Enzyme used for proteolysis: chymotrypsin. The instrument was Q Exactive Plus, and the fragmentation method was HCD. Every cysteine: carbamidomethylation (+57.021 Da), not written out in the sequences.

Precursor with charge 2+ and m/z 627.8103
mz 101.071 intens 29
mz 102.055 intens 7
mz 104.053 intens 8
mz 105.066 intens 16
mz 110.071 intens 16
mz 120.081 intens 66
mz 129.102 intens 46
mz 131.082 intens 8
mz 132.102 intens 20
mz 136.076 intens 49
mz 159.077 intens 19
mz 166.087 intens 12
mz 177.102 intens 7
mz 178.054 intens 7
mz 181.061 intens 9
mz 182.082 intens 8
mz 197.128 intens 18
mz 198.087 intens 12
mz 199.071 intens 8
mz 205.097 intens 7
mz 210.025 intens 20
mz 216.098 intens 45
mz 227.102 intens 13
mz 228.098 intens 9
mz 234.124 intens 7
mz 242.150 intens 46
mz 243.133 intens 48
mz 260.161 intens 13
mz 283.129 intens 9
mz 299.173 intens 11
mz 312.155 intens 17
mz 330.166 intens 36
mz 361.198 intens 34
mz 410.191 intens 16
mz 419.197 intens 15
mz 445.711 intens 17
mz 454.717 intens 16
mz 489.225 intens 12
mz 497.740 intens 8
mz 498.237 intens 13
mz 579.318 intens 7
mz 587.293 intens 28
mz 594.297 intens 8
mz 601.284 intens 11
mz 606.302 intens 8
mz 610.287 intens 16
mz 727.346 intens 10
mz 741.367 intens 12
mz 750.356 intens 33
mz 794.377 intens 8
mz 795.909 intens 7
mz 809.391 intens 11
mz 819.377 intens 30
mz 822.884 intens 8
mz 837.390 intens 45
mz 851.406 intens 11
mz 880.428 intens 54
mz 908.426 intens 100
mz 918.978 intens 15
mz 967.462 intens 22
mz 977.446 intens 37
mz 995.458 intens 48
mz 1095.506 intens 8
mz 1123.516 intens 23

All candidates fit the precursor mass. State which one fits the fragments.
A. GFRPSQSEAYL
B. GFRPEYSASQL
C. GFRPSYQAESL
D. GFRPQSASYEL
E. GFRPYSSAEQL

GFRPEYSASQL, labeled B. The number of matched b and y ions is 4 for A, 13 for B, 4 for C, 5 for D and 7 for E.

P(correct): 99%
Fragment ions:
132.10 → y1
260.16 → y2
205.10 → b2
361.20 → b3
587.29 → b5
750.36 → b6
837.39 → b7
419.20 → b7^2+
908.43 → b8
454.72 → b8^2+
995.46 → b9
498.24 → b9^2+
1123.52 → b10
242.15 → y2-H2O
243.13 → y2-NH3
330.17 → y3-NH3
819.38 → b7-H2O
410.19 → b7-H2O^2+
445.71 → b8-H2O^2+
977.45 → b9-H2O
489.23 → b9-H2O^2+
177.10 → a2
809.39 → a7
880.43 → a8
967.46 → a9
131.08 → int SA-CO
159.08 → int SA
198.09 → int SQ-H2O
216.10 → int SQ
227.10 → int PE
101.07 → Q immonium
102.06 → E immonium
120.08 → F immonium
136.08 → Y immonium